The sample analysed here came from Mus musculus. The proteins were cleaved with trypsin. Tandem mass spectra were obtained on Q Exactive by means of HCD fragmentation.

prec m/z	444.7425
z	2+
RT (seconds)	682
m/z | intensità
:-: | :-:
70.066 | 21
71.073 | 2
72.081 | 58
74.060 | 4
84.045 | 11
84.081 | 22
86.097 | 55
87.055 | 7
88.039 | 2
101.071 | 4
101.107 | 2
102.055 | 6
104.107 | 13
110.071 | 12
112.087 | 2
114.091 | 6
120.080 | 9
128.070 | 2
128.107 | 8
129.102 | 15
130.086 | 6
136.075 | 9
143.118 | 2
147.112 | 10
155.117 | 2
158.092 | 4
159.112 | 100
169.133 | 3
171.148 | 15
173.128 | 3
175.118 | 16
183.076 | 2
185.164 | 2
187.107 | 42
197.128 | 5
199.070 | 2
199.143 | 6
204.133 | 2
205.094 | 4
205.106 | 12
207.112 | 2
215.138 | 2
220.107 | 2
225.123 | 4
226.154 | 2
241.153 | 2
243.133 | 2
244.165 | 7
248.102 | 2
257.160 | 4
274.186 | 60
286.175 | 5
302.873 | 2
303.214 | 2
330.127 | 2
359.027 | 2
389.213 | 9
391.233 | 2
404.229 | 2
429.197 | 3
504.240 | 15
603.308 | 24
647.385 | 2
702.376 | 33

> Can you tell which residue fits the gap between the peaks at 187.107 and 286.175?
The difference is 99.068, which corresponds to valine (V), residue mass 99.068.

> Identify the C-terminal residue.
Residue: arginine (R).

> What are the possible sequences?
{"SVVVDDVR": 0.99}

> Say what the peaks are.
{"imm. V": 72.08, "imm. D": 88.04, "imm. R-NH3": 112.09, "y1-NH3": 158.09, "a2": 159.11, "internal VV-CO": 171.15, "y1": 175.12, "b2": 187.11, "internal VV": 199.14, "y2-NH3": 257.16, "y2": 274.19, "b3": 286.18, "internal VDD": 330.13, "y3": 389.21, "internal VVDD": 429.20, "y4": 504.24, "y5": 603.31, "y6": 702.38}

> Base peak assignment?
That's a2 at m/z 159.112, in other words the first 2 residues (SV), charge 1+, minus CO.